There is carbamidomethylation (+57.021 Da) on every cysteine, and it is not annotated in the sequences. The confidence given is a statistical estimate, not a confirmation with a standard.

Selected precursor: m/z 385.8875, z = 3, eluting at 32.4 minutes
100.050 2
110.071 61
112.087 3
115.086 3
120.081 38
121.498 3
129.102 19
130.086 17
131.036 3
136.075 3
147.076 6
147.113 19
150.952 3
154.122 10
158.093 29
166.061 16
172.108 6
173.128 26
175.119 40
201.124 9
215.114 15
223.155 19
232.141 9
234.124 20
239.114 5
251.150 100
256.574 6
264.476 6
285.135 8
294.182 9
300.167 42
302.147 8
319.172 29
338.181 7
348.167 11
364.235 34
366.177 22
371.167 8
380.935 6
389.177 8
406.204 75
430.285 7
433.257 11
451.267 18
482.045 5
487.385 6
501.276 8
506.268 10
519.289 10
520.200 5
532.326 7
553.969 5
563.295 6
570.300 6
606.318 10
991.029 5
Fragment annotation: Imm-H 110.071; Imm-R-17 112.087; y_1-17 158.093; internal LS-28 173.128; y_1 175.119; internal LS 201.124; y_2-17 215.114; a_2 223.155; y_2 232.141; b_2 251.150; y_3-17 302.147; y_3 319.172; internal HLS 338.181; b_3 364.235; y_4-17 389.177; y_4 406.204; b_4-18 433.257; b_4 451.267; y_5-18 501.276; y_5 519.289; b_5-18 532.326; y_6 606.318
Matches: {"LHLSVSLSSGR": "confident, 99%"}
Formula: C49H86N16O16
Calculated monoisotopic mass: 1154.6408 Da
Observed mass: 1154.641 Da

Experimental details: The sample: run type: standard. The method of fragmentation was HCD. Source: synthetic peptides.